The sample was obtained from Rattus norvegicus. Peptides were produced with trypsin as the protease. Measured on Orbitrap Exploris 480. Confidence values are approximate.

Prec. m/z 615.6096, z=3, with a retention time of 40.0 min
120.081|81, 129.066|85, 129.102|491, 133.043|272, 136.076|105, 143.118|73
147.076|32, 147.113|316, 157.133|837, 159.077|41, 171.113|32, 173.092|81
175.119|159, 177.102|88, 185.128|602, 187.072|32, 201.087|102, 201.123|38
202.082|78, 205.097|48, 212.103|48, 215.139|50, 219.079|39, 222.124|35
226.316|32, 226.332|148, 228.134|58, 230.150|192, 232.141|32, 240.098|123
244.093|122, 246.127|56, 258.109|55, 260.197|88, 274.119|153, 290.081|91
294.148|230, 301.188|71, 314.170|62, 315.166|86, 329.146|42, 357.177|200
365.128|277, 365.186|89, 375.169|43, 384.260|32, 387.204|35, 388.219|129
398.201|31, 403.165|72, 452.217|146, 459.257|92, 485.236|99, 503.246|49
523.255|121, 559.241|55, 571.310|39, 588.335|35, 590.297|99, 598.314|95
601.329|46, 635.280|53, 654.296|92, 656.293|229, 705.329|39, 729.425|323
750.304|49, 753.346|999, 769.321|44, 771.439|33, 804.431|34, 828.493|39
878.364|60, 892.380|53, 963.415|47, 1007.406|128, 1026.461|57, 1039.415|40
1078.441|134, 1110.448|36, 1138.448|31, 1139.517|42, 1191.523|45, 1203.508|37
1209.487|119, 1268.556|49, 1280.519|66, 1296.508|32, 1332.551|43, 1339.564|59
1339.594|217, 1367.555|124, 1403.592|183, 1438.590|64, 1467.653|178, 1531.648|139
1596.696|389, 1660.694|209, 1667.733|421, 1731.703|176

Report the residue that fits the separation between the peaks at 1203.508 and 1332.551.
The residue matching the gap of 129.043 is glutamate (E), residue mass 129.043.

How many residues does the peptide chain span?
Its length is 16 residues.

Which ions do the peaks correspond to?
  147.113 y1
  294.148 y2
  365.186 y3
  452.217 y4
  523.255 y5
  654.296 y6
  769.321 y7
  1203.508 y10
  1332.551 y11
  1403.592 y12
  1531.648 y13
  1660.694 y14
  185.128 b2
  314.170 b3
  1191.523 b10
  129.102 y1-18
  230.150 y2-64
  301.188 y3-64
  388.219 y4-64
  459.257 y5-64
  590.297 y6-64
  1139.517 y10-64
  1268.556 y11-64
  1339.594 y12-64
  1467.653 y13-64
  1596.696 y14-64
  1667.733 y15-64
  157.133 a2
  329.146 int. AEQ
  136.076 imm Y

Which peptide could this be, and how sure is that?
- LAEQAERYDDMASAM[Oxidation]K, probability 0.99
Another precursor seems to contribute: GFC[Carbamidomethyl]LPPHC[Carbamidomethyl]SR/2 at m/z 615.78, with y1 175.119, b2 205.097, b3 365.128, y4 559.241, y5 656.293, y6 753.346, y8 1026.461